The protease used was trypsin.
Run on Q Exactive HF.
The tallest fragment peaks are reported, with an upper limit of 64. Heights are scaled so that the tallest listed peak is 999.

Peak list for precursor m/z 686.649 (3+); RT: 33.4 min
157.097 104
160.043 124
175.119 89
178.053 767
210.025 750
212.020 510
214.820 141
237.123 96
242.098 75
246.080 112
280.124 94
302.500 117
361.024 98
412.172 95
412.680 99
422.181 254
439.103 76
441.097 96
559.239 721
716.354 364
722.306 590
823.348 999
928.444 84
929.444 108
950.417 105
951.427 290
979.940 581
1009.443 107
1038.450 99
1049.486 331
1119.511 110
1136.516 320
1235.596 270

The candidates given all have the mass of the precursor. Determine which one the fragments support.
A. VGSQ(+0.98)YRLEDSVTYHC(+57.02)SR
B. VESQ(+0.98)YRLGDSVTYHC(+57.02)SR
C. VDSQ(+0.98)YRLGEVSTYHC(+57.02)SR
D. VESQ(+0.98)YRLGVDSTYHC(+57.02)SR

The answer is A, VGSQ(+0.98)YRLEDSVTYHC(+57.02)SR. Tally of matched b and y ions: 14 for A, 12 for B, 11 for C and 9 for D.

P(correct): 90%
Interpreted peaks: 157.097 b2+, 175.119 y1+, 280.124 y4++, 412.172 y6++, 422.181 y3+, 559.239 y4+, 722.306 y5+, 823.348 y6+, 951.427 y15++, 979.940 y16++, 1009.443 y8+, 1049.486 b9+, 1119.511 b10-NH3+, 1136.516 b10+, 1235.596 b11+